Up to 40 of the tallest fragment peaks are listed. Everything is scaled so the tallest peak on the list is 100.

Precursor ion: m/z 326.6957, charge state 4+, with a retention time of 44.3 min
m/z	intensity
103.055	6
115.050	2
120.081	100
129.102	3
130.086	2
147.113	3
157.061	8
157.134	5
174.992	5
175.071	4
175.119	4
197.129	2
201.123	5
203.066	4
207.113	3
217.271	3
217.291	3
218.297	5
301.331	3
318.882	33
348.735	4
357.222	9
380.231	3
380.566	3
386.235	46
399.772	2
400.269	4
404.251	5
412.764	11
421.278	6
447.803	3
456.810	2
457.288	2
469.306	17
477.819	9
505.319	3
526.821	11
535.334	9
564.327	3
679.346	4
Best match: FSDIQIRRLR
How sure: probable
Could also be: n/a
Modifications: none
Elemental formula: C57H98N20O15
Theoretical neutral mass: 1302.7521 Da
Mass error: +1.3 ppm
Explained intensity: 75%
Backbone bonds with an ion: 5 of 9
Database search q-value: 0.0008
Protein match: C-1-tetrahydrofolate synthase, cytoplasmic (Mthfd1, Q922D8)
Protein positions: 489-498
Organism: Mus musculus
Neutral mass: 1302.754 Da
Labelled peaks: {"y1": 175.119, "y6 2+": 421.278, "y7 2+": 477.819, "y7 3+": 318.882, "y8 2+": 535.334, "y8 3+": 357.222, "y9 3+": 386.235, "y5-NH3 2+": 348.735, "y6-NH3 2+": 412.764, "y7-NH3 2+": 469.306, "y8-NH3 2+": 526.821, "a2": 207.113, "internal SD-CO": 175.071, "internal SD": 203.066, "immonium F": 120.081}

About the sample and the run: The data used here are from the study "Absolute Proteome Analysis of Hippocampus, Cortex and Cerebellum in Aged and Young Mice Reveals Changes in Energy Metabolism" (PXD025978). The material is from Mus musculus. Label-free total protein approach proteomics comparing young (1 month) and aged (22 month) mouse brains. Hippocampus, frontal cortex and cerebellum from five animals per age group were analysed to assess age-related changes in energy metabolism and neurotransmission proteins. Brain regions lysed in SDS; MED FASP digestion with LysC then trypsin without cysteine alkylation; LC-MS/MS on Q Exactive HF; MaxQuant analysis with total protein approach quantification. Sample conditions: strain: C57BL/10J; extract: SDS lysate, MED FASP LysC and trypsin digest. Proteins were cut into peptides with trypsin. Acquisition: HCD on Q Exactive HF.